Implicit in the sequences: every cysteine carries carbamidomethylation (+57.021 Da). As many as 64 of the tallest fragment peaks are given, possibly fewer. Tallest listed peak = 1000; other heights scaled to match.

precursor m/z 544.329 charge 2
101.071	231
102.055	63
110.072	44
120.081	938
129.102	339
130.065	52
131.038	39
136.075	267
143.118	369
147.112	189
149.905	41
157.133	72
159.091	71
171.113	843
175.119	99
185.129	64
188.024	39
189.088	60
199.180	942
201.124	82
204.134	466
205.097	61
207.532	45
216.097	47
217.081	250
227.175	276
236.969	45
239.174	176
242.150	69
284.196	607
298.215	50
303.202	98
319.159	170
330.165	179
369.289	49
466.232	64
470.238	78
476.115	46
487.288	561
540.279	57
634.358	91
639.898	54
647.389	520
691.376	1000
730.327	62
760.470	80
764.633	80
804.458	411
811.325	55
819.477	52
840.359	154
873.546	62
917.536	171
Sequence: VALIGFPSVGK, 99%
Modifications: none
Calculated mass: 1086.6437 Da
Share of listed intensity explained: 68%
Cleavages seen: 8 of 10
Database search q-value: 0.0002
From protein: Developmentally-regulated GTP-binding protein 2 (Drg2, Q9QXB9)
Position in protein: 65-75
Observed mass: 1086.643 Da
Residues whose order the peaks leave open: V1-A2, P7-S8
Identified fragments: imm(F) 120.081, y(1)-H2O 129.102, a(2) 143.118, y(1) 147.112, internal-AL-CO 157.133, b(2) 171.113, internal-AL 185.129, internal-LI-CO 199.180, y(2) 204.134, internal-GF 205.097, internal-LI 227.175, b(3) 284.196, y(3) 303.202, y(5) 487.288, y(6) 634.358, y(7) 691.376, y(8) 804.458, y(9) 917.536

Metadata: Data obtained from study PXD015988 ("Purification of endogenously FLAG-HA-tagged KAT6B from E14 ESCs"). In terms of species, the sample is from Mus musculus. The sample: strain: E14 embryonic stem cells; material: nuclear extract; genotype: endogenous N-terminal FLAG-HA-tagged Kat6b; treatment: FLAG affinity purification, bait KAT6B; extract: anti-FLAG pull-down eluate, in-gel trypsin digest. For digestion, trypsin was used. The peptide ions were fragmented by HCD; the mass spectrometer was Orbitrap Fusion Lumos.